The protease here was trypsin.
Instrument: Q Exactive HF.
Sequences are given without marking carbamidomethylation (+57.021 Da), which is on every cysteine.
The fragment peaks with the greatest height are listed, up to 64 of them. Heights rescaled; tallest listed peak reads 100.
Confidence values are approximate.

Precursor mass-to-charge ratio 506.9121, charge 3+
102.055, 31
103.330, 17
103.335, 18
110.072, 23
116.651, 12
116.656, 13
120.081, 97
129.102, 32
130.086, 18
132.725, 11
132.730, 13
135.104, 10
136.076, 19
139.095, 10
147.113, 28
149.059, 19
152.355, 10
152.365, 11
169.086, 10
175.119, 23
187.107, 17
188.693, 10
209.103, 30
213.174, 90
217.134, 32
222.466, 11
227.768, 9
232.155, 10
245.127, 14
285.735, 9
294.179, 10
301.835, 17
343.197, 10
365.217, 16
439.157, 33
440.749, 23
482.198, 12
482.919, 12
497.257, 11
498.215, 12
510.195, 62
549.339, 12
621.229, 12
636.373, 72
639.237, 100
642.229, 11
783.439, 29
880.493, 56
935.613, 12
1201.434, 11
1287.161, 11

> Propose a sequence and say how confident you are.
HADDAEPFSALAFK
Confidence in the match: confident, 99%

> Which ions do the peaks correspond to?
102.055 Imm-E | 110.072 Imm-H | 120.081 Imm-F | 129.102 y1-H2O | 130.086 y1-NH3 | 147.113 y1 | 209.103 b2 | 217.134 int(PF-CO) | 245.127 int(PF) | 294.179 y2 | 343.197 int(SALA) | 365.217 y3 | 439.157 b4 | 440.749 y8++ | 482.198 a5 | 510.195 b5 | 549.339 y5 | 621.229 b6-H2O | 636.373 y6 | 639.237 b6 | 783.439 y7 | 880.493 y8

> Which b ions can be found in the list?
b2, b4, b5 and b6.

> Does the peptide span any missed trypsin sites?
Count: 0.